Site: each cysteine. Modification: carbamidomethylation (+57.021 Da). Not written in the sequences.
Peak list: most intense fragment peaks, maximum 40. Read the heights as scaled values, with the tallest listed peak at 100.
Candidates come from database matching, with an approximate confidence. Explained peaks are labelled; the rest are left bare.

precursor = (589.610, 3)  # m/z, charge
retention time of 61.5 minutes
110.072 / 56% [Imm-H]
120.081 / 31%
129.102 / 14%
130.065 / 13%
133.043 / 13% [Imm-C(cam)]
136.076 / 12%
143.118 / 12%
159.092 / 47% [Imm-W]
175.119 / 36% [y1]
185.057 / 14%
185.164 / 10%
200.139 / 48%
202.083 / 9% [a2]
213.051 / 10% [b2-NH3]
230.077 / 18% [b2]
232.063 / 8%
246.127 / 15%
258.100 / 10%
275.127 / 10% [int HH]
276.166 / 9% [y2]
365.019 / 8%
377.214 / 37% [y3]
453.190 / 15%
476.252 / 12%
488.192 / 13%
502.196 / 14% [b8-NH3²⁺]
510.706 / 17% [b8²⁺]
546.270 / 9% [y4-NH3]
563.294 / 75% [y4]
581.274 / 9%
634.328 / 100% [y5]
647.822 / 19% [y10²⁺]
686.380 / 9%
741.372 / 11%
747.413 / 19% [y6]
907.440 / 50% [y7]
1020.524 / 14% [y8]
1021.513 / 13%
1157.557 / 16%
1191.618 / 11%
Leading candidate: DNGWHHICIAWTTR, 0.99
Modifications: only the fixed ones; Monoisotopic mass: 1765.8107 Da; Explained intensity: 65%; Protein: Neuronal pentraxin receptor (NPTXR, O95502); Protein positions: 376-389; Residues the ladder does not order: D1-N2, G3-W4

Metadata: This one is from Homo sapiens. Recorded for this sample: material: cerebrospinal fluid; method: label-free nanoLC-MS/MS, Q Exactive DDA Top12. The spectra were recorded with HCD fragmentation.